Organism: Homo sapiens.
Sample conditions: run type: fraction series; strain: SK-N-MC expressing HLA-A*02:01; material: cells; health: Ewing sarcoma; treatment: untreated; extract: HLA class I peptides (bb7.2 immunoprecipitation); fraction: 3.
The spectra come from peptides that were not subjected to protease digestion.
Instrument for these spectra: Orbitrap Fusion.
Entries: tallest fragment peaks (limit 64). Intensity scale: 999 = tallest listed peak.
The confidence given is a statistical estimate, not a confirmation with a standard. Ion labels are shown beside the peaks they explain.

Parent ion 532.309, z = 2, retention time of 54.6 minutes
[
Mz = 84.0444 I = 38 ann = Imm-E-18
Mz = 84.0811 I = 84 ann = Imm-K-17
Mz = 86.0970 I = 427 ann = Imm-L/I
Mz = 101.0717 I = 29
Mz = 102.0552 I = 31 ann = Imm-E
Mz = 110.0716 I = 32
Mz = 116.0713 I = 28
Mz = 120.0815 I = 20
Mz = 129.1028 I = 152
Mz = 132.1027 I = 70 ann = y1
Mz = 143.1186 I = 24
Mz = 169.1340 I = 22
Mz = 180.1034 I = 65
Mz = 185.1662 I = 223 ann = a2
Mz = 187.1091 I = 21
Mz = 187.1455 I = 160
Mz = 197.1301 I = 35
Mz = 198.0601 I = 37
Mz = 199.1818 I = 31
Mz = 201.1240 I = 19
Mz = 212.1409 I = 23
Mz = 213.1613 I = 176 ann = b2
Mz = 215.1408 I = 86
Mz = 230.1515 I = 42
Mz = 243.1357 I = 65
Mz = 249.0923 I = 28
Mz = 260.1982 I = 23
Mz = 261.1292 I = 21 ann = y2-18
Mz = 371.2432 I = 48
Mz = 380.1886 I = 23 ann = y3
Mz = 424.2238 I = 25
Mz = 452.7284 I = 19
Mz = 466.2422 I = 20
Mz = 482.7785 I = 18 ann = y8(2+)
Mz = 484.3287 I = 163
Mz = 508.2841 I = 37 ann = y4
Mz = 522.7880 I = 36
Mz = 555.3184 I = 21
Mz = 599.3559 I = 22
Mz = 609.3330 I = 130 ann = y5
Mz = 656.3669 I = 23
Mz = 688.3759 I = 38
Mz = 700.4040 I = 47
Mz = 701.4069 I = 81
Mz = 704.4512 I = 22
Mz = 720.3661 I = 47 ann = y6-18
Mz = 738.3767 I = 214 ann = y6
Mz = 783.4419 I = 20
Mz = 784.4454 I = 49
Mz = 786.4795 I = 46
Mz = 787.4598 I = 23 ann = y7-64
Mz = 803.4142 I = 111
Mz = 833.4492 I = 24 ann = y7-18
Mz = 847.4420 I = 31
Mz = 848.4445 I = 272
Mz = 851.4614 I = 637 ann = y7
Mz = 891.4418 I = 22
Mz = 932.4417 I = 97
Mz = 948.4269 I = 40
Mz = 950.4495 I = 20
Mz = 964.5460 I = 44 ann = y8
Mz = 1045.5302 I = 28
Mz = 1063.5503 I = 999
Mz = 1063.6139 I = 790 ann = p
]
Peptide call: VLLETKTM[+15.9949]L
Confidence: 0.99
Formula: C47H86N10O15S | Calculated monoisotopic mass: 1062.5995 Da | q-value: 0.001 | From protein: Girdin (CCDC88A, Q3V6T2) | Location: 355-363 | Organism: Homo sapiens | Neutral mass: 1062.603 Da | Order not shown by the fragments: T7-M8
Another precursor seems to contribute: TLM[+15.9949]TDPVRL (2+, m/z 531.29): b2 215.1408, y4 484.3287, y5 599.3559, y6 700.4040, y7 847.4420